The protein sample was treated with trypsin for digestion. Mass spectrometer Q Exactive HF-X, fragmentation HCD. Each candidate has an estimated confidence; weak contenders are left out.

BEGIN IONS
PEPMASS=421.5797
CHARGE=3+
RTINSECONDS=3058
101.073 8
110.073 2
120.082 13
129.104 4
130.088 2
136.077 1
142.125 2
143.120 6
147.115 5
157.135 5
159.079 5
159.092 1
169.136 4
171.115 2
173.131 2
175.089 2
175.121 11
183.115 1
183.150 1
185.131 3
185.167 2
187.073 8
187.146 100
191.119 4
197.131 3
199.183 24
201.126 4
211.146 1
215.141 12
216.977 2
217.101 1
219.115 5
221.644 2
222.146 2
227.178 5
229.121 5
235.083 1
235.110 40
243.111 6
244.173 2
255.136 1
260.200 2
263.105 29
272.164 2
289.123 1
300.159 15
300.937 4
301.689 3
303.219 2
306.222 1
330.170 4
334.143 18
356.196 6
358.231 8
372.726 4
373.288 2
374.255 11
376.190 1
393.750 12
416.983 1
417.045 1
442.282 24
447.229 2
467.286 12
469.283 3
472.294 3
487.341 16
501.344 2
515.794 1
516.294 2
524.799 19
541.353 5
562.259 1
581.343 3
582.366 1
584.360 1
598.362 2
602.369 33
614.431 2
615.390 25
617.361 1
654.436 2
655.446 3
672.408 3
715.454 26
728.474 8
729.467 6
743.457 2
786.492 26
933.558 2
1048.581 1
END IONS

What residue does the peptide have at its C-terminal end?
Arginine, R.

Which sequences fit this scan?
TLDFALDIAKR
Estimated probability: 99%

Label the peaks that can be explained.
y1 at 175.121, y2 at 303.219, y3 at 374.255, y4 at 487.341, y4^2+ at 244.173, y5 at 602.369, y5^2+ at 301.689, y6 at 715.454, y6^2+ at 358.231, y7 at 786.492, y7^2+ at 393.750, y8 at 933.558, y8^2+ at 467.286, y9 at 1048.581, y9^2+ at 524.799, y10^2+ at 581.343, b2 at 215.141, b3 at 330.170, y5-H2O at 584.360, y9-H2O^2+ at 515.794, b2-H2O at 197.131, a2 at 187.146, int(AL-CO) at 157.135, int(AL) at 185.131, int(FA-CO) at 191.119, int(LD-CO) at 201.126, int(FA) at 219.115, int(LD) at 229.121, int(DF-CO) at 235.110, int(DF) at 263.105, int(ALD) at 300.159, int(DFA) at 334.143, int(LDF) at 376.190, int(LDFA) at 447.229, imm F at 120.082

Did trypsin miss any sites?
1, located after K10.

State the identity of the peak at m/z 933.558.
The peak at m/z 933.558 comes from y8, that is, the last 8 residues (FALDIAKR), charge 1+.